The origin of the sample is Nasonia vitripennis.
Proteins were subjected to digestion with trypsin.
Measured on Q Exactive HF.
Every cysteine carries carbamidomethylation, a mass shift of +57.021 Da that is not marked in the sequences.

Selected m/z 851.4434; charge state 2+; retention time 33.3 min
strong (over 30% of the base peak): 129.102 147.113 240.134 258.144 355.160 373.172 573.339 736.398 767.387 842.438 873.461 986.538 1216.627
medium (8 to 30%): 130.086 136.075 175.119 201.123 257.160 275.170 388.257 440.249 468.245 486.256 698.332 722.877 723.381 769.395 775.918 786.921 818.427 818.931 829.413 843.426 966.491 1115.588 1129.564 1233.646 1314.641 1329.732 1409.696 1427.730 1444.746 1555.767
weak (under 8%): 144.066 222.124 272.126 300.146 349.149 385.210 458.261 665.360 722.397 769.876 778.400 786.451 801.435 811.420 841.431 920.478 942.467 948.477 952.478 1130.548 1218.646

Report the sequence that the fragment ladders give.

In neutral form, the 2+ precursor at m/z 851.4434 has a mass of 1700.872 Da.

We read the y series from the C-terminus, starting from water plus a proton (19.018):
y1 147.113: +128.095 = K
y2 275.170: +128.057 = Q
y3 388.257: +113.087 = L/I
y5 573.339: +185.082 = maybe A + N, or G + Q; order not shown
y6 736.398: +163.059 = Y
y7 873.461: +137.063 = H
y8 986.538: +113.077 = L/I
y9 1115.588: +129.050 = E
y10 1216.627: +101.039 = T
y12 1444.746: +228.119 = maybe D + L/I, or E + V; order not shown
Step from the last y ion to MH+: 257.13 = maybe A + W, or E + K, or R + T; order not shown

Stepping through the b ions from the N-terminus, beginning from a proton (1.007):
b2 258.144: +257.137 = maybe E + K, or R + T; order not shown
b3 373.172: +115.028 = D
b4 486.256: +113.084 = L/I
b(n) 966.491: +480.235 = an unresolved gap
b(n) 1129.564: +163.073 = Y
b(n) 1314.641: +185.077 = maybe A + N, or G + Q; order not shown
b(n) 1427.730: +113.089 = L/I
Between the last b ion and the whole peptide (MH+ - H2O): 256.14 = maybe K + Q; order not shown

Sequence with mass gaps: [257.137 Da]DLTELHY[185.077 Da]LQK. L = Leu or Ile.

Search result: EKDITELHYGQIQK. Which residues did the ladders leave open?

EK accounts for the 257.137 gap (calc. 257.138).
GQ accounts for the 185.077 gap (calc. 185.080).
Peptide mass: 1700.873 Da (calculated).

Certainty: 99%
Annotation:
y1-H2O 129.102
y1-NH3 130.086
Y immonium 136.075
y1 147.113
b2-H2O 240.134
y2-H2O 257.160
b2 258.144
y2 275.170
int(YGQ) 349.149
b3-H2O 355.160
b3 373.172
y3 388.257
a4 458.261
b4-H2O 468.245
b4 486.256
y5 573.339
y11++ 665.360
b6-H2O 698.332
y12++ 722.877
y12++ iso1 723.381
y6 736.398
b13-H2O++ 769.395
b13-NH3++ 769.876
b13++ 778.400
y13++ 786.921
b7-H2O 811.420
precursor-H2O++ 842.438
y7 873.461
b8-H2O 948.477
b8 966.491
y8 986.538
y9 1115.588
b9 1129.564
y10 1216.627
b11 1314.641
y11 1329.732
b12-H2O 1409.696
b12 1427.730
y12 1444.746
b13 1555.767